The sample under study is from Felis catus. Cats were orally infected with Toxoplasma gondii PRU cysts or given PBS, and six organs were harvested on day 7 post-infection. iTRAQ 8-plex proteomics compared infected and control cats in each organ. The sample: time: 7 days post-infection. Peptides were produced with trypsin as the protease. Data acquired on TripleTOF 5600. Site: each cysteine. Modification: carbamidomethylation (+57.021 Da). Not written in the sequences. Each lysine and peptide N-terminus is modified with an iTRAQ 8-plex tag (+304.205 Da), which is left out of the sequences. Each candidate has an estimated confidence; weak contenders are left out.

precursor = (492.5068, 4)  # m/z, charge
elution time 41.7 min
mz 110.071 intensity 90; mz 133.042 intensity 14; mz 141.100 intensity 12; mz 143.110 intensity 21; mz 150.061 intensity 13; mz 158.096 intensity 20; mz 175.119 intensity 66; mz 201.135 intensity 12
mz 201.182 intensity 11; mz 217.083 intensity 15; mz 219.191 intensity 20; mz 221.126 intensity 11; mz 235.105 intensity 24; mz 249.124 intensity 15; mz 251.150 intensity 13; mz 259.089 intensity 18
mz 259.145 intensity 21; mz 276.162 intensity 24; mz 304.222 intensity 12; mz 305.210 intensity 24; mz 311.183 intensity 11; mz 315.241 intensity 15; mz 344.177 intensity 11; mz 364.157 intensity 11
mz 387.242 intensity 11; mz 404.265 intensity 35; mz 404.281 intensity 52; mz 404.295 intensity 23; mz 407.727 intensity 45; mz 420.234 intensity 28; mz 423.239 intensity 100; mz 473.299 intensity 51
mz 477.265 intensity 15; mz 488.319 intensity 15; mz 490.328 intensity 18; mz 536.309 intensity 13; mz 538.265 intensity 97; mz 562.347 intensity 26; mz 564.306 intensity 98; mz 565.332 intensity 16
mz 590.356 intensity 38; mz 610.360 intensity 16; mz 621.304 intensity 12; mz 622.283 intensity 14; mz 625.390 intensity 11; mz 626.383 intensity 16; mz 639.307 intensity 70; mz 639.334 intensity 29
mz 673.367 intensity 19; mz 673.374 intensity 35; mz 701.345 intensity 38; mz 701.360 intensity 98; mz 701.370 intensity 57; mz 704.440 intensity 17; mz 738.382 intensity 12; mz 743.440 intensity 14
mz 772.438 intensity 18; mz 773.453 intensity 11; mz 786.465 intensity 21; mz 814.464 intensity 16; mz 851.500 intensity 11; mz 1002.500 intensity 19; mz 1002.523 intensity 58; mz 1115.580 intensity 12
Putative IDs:
1. VCHLMGINVTDFTR | 0.99
Modified residues: only the fixed ones | Molecular formula: C78[13C]7H139N24[15N]O24S2 | Precursor error: -4.6 ppm | Explained intensity: 53% | Backbone bonds with an ion: 12 of 13 | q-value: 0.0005 | Organism: Felis catus
Annotation: 110.071 -> immonium H, 133.042 -> immonium C(cam), 175.119 -> y1, 217.083 -> int. TD, 221.126 -> int. FT-CO, 249.124 -> int. FT, 251.150 -> int. HL, 276.162 -> y2, 305.210 -> cleaved tag, 404.281 -> b1, 407.727 -> b4++, 423.239 -> y3, 536.309 -> a2, 538.265 -> y4, 564.306 -> b2, 621.304 -> y5-H2O, 622.283 -> y5-NH3, 639.307 -> y5, 673.374 -> a3, 701.370 -> b3, 738.382 -> y6, 814.464 -> b4, 1002.523 -> b6, 1115.580 -> b7